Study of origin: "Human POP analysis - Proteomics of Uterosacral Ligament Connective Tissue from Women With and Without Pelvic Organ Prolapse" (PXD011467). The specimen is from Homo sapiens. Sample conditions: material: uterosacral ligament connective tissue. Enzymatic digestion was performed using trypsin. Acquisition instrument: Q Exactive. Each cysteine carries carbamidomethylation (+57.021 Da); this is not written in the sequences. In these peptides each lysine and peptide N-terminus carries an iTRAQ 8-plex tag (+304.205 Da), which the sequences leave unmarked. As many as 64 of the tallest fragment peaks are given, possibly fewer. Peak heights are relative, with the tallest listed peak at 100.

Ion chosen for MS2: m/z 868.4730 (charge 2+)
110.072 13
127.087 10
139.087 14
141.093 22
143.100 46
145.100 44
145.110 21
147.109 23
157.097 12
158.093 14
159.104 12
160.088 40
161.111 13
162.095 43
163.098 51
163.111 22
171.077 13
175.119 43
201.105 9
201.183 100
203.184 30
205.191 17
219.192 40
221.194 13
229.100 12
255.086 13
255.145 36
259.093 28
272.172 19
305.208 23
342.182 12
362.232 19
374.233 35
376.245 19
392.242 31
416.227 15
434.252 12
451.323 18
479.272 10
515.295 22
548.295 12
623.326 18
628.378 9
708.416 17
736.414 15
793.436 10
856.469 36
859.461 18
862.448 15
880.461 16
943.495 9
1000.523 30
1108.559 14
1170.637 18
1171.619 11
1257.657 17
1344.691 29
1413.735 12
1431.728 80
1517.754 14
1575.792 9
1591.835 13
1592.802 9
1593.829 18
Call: SSSGLGSPMIVGSPR
Certainty: 99%
Molecular formula: C66[13C]7H126N21[15N]O24S
Theoretical neutral mass: 1734.9241 Da
Precursor mass error: +4.2 ppm
Intensity explained: 34%
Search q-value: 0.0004
Protein match: Myeloid-associated differentiation marker (MYADM, Q96S97)
Location: 16-30
Neutral mass: 1734.931 Da
Order not fixed by the main ion series: P8-M9, G12-S13
What each peak is: y1-NH3 158.093 | y1 175.119 | y2-NH3 255.145 | y2 272.172 | y3-NH3 342.182 | b1 392.242 | y4 416.227 | b2 479.272 | y5 515.295 | b3-H2O 548.295 | b4 623.326 | y6 628.378 | a5 708.416 | b5 736.414 | b6 793.436 | y8 856.469 | precursor-H2O^2+ 859.461 | b7-H2O 862.448 | b7 880.461 | y9 943.495 | y10 1000.523 | b9 1108.559 | y12 1170.637 | y13 1257.657 | y14 1344.691